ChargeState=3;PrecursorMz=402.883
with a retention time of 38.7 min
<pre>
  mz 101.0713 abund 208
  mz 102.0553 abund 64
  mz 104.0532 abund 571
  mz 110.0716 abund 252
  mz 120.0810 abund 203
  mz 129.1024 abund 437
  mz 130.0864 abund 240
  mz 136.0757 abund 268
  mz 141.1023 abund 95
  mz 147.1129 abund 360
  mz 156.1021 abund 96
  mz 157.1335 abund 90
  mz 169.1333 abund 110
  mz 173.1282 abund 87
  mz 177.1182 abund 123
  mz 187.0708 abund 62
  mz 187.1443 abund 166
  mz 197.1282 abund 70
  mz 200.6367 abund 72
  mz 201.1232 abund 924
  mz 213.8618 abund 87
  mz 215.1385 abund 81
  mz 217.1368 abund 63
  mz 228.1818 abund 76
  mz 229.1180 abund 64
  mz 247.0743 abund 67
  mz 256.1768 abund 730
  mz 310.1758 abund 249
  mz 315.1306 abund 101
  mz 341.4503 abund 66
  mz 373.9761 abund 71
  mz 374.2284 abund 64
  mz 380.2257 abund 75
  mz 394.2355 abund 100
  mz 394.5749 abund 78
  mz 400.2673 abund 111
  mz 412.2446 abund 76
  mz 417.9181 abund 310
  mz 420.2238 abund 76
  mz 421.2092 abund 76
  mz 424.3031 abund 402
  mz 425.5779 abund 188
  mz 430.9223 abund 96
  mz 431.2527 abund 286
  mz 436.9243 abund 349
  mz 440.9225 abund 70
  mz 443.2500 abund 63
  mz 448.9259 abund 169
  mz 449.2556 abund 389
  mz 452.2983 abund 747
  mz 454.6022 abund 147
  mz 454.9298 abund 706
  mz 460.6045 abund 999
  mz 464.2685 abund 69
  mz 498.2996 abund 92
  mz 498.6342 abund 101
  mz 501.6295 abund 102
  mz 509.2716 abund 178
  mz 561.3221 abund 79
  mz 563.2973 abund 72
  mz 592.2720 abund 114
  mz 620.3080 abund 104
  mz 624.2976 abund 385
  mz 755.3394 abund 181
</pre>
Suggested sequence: RVPVMDAQYK
Match confidence: almost certain
Modifications: none; Chemical formula: C53H87N15O15S; Matched intensity: 42%; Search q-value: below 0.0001; Precursor neutral mass: 1205.627 Da; Stretches of unproven order: R1-V2, A7-Q8
Peak annotations:
<pre>
  mz 101.0713 abund 208 = Q immonium
  mz 102.0553 abund 64 = none
  mz 104.0532 abund 571 = M immonium
  mz 110.0716 abund 252 = none
  mz 120.0810 abund 203 = b2-NH3++
  mz 129.1024 abund 437 = y1-H2O
  mz 130.0864 abund 240 = y1-NH3
  mz 136.0757 abund 268 = Y immonium
  mz 141.1023 abund 95 = none
  mz 147.1129 abund 360 = y1
  mz 156.1021 abund 96 = none
  mz 157.1335 abund 90 = none
  mz 169.1333 abund 110 = none
  mz 173.1282 abund 87 = none
  mz 177.1182 abund 123 = b3++
  mz 187.0708 abund 62 = none
  mz 187.1443 abund 166 = none
  mz 197.1282 abund 70 = none
  mz 200.6367 abund 72 = none
  mz 201.1232 abund 924 = none
  mz 213.8618 abund 87 = none
  mz 215.1385 abund 81 = none
  mz 217.1368 abund 63 = none
  mz 228.1818 abund 76 = a2
  mz 229.1180 abund 64 = none
  mz 247.0743 abund 67 = none
  mz 256.1768 abund 730 = b2
  mz 310.1758 abund 249 = y2
  mz 315.1306 abund 101 = internal-DAQ
  mz 341.4503 abund 66 = none
  mz 373.9761 abund 71 = none
  mz 374.2284 abund 64 = none
  mz 380.2257 abund 75 = none
  mz 394.2355 abund 100 = none
  mz 394.5749 abund 78 = none
  mz 400.2673 abund 111 = none
  mz 412.2446 abund 76 = none
  mz 417.9181 abund 310 = none
  mz 420.2238 abund 76 = y3-H2O
  mz 421.2092 abund 76 = y3-NH3
  mz 424.3031 abund 402 = a4
  mz 425.5779 abund 188 = none
  mz 430.9223 abund 96 = none
  mz 431.2527 abund 286 = none
  mz 436.9243 abund 349 = none
  mz 440.9225 abund 70 = none
  mz 443.2500 abund 63 = none
  mz 448.9259 abund 169 = none
  mz 449.2556 abund 389 = none
  mz 452.2983 abund 747 = b4
  mz 454.6022 abund 147 = none
  mz 454.9298 abund 706 = none
  mz 460.6045 abund 999 = none
  mz 464.2685 abund 69 = none
  mz 498.2996 abund 92 = none
  mz 498.6342 abund 101 = none
  mz 501.6295 abund 102 = none
  mz 509.2716 abund 178 = y4
  mz 561.3221 abund 79 = none
  mz 563.2973 abund 72 = none
  mz 592.2720 abund 114 = none
  mz 620.3080 abund 104 = none
  mz 624.2976 abund 385 = y5
  mz 755.3394 abund 181 = y6
</pre>

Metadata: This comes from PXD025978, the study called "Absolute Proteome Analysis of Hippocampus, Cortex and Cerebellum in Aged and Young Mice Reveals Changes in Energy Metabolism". Taxon: Mus musculus. Sample conditions: strain: C57BL/10J; extract: SDS lysate, MED FASP LysC and trypsin digest. Protease: trypsin. The instrument was Q Exactive HF, and the fragmentation method was HCD.